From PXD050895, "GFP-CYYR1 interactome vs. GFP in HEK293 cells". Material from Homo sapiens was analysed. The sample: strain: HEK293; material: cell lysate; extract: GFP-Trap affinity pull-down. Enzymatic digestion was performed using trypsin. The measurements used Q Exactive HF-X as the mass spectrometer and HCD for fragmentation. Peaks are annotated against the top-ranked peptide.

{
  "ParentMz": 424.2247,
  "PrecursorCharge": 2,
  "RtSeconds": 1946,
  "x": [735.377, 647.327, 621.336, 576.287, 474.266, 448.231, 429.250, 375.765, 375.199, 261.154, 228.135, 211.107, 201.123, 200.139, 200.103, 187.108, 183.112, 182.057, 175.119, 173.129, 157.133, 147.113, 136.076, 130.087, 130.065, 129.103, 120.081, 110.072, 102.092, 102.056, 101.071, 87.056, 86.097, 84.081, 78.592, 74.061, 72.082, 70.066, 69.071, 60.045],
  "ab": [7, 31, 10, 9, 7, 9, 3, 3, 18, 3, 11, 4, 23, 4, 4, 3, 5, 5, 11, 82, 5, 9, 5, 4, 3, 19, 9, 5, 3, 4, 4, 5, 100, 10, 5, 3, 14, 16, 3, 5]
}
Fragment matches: 175.12 (y1 +R); 448.23 (y3 +SW); 576.29 (y4 +Q); 647.33 (y5 +A); 201.12 (b2 +SL); 183.11 (b2-H2O); 60.05 (a1); 173.13 (a2); 200.10 (int AQ); 86.10 (immonium L/I); 101.07 (immonium Q)
Candidate: SLAQSWR, probability 98%
Calculated monoisotopic mass: 846.4348 Da
Bonds covered: 4 of 6
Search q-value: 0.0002
From protein: Regulatory-associated protein of mTOR (RPTOR, Q8N122)
Order not shown by the fragments: S1-L2, S5-W6
Probable second peptide in the scan: INFVGGNK (2+, m/z 424.73): 147.11 (y1); 228.14 (b2); 261.15 (y2); 375.20 (y4); 474.27 (y5); 621.34 (y6); 735.38 (y7)